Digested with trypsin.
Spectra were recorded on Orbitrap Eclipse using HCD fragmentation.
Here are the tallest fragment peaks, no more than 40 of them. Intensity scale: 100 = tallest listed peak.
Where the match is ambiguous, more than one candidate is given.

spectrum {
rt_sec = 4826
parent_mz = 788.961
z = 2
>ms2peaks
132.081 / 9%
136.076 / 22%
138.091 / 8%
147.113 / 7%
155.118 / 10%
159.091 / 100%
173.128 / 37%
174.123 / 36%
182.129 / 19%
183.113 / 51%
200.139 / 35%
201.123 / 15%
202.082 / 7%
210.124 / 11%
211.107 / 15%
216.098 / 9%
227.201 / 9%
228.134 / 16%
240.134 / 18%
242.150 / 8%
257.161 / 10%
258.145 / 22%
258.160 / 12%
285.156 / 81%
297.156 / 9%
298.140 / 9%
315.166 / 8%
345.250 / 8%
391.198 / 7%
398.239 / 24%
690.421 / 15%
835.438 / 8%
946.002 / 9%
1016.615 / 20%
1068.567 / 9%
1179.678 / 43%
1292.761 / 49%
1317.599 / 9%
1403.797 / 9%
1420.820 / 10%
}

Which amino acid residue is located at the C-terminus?
Lysine (K).

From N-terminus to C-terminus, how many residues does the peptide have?
13 residues in total.

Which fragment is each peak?
y1 +K 147.113, y3 +VV 345.250, y6 +TML 690.421, y9 +NLV 1016.615, y10 +Y 1179.678, y11 +I 1292.761, y12 +Q 1420.820, b2 +[+57.0215]-VQ 285.156, b3 +I 398.239, y12-NH3 1403.797, a2 257.161, internal IYN 391.198, Imm-Y 136.076

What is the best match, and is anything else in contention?
[+57.0215]-VQIYNLVTMLVVK - 0.85

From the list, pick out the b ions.
b2 and b3.

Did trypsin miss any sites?
Missed sites: 0.

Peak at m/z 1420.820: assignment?
Peak at m/z 1420.820, assigned y12: the last 12 residues (QIYNLVTMLVVK), charge 1+.